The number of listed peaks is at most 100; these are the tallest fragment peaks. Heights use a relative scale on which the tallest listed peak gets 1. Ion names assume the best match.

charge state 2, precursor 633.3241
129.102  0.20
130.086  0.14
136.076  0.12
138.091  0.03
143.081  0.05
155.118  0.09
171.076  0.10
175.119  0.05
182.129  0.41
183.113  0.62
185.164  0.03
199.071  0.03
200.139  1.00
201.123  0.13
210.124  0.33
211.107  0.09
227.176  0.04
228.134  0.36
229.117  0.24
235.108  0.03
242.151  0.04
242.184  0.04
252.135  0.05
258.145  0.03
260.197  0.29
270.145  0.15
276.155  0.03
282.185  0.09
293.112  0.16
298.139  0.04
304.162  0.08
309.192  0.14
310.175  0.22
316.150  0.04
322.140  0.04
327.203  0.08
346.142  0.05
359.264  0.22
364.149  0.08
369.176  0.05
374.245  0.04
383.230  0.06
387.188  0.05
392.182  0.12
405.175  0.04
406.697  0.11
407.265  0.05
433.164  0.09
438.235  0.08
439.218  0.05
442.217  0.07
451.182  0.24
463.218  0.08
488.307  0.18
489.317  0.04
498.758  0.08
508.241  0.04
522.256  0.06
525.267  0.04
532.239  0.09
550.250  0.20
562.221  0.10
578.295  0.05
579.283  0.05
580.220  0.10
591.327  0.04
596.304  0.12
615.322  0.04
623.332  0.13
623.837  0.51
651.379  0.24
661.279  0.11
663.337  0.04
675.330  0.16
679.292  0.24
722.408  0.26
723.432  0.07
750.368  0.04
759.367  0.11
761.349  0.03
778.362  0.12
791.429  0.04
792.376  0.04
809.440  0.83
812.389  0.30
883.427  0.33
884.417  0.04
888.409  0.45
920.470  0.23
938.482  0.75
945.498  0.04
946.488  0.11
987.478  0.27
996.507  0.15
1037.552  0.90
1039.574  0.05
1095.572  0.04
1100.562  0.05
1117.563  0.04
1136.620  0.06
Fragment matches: none
Best hit: unassigned
Precursor neutral mass: 1264.634 Da

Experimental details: The origin of the sample is Mus musculus. The peptides come from proteins digested with trypsin. Instrument: Orbitrap Fusion Lumos; fragmentation: HCD.